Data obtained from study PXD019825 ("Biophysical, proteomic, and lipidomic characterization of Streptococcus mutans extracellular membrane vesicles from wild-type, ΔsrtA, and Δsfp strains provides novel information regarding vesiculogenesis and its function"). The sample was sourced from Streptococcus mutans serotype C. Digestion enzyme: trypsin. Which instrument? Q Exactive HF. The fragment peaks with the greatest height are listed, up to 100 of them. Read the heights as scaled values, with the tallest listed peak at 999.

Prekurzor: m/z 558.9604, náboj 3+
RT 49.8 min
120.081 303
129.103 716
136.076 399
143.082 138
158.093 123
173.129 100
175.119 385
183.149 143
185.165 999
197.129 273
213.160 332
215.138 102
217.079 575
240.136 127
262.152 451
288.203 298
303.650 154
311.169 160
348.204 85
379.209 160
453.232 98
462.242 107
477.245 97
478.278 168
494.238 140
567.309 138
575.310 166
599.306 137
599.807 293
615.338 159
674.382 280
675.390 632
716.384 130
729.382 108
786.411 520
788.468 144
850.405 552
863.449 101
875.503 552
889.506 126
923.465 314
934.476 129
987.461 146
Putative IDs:
- KQELNQAFTHVFGR, 0.99
Modified residues: none
Formula: C75H115N23O21
Monoisotopic mass: 1673.8638 Da
Bonds covered: 6 of 13
Source protein: Galactokinase (galK, P96993)
Location: 3-16
Identified fragments:
F immonium: 120.081
y1-NH3: 158.093
y1: 175.119
b2-NH3: 240.136
y3: 379.209
y4: 478.278
b10++: 599.306
y5: 615.338
y6: 716.384
y7: 863.449